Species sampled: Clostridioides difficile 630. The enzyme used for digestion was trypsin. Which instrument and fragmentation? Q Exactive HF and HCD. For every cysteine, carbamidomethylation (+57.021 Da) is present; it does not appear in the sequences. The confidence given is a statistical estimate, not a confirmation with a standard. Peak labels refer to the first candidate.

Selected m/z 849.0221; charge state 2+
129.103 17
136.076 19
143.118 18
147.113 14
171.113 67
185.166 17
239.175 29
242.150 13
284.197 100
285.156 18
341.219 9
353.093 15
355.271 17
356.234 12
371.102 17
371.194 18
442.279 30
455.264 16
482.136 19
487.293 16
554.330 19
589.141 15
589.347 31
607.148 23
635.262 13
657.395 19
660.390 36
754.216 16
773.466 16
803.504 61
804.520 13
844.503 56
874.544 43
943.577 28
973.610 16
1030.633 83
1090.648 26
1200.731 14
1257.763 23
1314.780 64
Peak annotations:
147.113 y1
803.504 y7
874.544 y8
973.610 y9
1030.633 y10
1200.731 y12
1257.763 y13
1314.780 y14
171.113 b2
284.197 b3
554.330 b7
129.103 y1-H2O
143.118 a2
285.156 int GGGI
341.219 int ALVG
487.293 int PLYL
657.395 int PLYLVA
136.076 imm Y
Candidates:
* VALVGGGIGVAPLYLVAK (confidence 0.99)
Precursor mass error: +0.5 ppm | Matched intensity: 57% | Bond coverage: 11 of 17 | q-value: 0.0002 | Protein match: Dihydroorotate dehydrogenase electron transfer subunit (pyrK, Q18CS7) | Position in protein: 96-113 | Order taken from the database: V1-A2, P12-A17